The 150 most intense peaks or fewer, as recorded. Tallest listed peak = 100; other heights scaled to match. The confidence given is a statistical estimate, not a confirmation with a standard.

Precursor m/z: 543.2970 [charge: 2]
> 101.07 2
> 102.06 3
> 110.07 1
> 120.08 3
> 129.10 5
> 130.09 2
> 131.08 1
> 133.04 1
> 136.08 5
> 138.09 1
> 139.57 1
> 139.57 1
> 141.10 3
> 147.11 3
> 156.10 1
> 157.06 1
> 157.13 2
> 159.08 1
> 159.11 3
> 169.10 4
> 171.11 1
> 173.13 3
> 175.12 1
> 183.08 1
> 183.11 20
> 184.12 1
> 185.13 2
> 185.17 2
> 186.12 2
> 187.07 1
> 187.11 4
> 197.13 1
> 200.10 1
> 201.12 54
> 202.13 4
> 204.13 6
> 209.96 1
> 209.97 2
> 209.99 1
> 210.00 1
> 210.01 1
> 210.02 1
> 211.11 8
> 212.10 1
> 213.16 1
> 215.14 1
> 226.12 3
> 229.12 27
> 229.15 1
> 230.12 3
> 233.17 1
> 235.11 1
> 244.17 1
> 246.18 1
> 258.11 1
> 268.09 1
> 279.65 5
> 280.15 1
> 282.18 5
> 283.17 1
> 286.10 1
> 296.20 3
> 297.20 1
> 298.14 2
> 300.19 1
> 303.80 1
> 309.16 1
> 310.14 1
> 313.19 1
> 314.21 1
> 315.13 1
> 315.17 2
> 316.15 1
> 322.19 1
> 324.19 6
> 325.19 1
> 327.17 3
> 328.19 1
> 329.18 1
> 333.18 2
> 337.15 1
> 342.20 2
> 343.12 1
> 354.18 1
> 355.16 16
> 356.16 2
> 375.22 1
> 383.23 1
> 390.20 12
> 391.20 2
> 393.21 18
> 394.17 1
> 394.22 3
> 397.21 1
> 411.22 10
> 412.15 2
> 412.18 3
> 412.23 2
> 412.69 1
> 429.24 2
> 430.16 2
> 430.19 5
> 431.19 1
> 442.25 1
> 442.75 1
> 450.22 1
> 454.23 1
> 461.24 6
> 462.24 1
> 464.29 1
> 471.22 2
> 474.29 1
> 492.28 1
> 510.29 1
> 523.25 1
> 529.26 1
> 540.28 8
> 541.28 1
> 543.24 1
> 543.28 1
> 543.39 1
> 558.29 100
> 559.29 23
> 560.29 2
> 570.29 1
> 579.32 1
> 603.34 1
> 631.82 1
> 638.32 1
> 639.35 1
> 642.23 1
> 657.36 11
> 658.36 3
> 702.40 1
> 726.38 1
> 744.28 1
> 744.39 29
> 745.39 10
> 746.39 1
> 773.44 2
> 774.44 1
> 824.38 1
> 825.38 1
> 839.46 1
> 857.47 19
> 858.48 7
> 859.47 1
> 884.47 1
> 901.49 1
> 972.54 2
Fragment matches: 102.06 a1, 129.10 y1-H2O, 130.09 y1-NH3, 141.10 int. PA-CO, 147.11 y1, 159.08 int. GQ(deam)-CO, 169.10 int. PA, 186.12 y2-H2O, 187.07 int. GQ(deam), 187.11 y2-NH3, 197.13 int. VP, 201.12 a2, 202.13 a2 M+1, 204.13 y2, 211.11 b2-H2O, 226.12 int. PAG, 229.12 b2, 230.12 b2 M+1, 258.11 int. AGQ(deam), 279.65 y6++, 280.15 y6++ M+1, 300.19 a3, 315.13 int. AGQ(deam)G, 315.17 y3-H2O, 316.15 y3-NH3, 328.19 b3, 329.18 y7++, 333.18 y3, 355.16 int. PAGQ(deam), 356.16 int. PAGQ(deam) M+1, 390.20 y4, 391.20 y4 M+1, 411.22 b4-H2O, 412.18 int. PAGQ(deam)G, 412.23 b4-H2O M+1, 429.24 b4, 461.24 y5, 462.24 y5 M+1, 510.29 b5-H2O, 558.29 y6, 559.29 y6 M+1, 560.29 y6 M+2, 657.36 y7, 658.36 y7 M+1, 839.46 y9-H2O, 857.47 y9, 858.48 y9 M+1
Best candidate: EVVTVPAGQ(deam)GK, near certain
Precursor mass error: +2.8 ppm; Matched intensity: 64%; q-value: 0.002; Protein: CD109 antigen-like (LOC116297833, A0A6P8I3B9); Location: 832-842; Residues whose order the peaks leave open: E1-V2

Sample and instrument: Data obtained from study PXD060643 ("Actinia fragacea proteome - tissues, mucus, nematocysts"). Sample organism: Actinia fragacea. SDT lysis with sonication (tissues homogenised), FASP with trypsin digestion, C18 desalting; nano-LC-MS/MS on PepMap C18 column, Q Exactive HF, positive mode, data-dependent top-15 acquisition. Sample details: extract: SDT buffer protein extract, trypsin digest. Digestion enzyme: trypsin. Tandem mass spectra were obtained on Q Exactive HF by means of HCD fragmentation.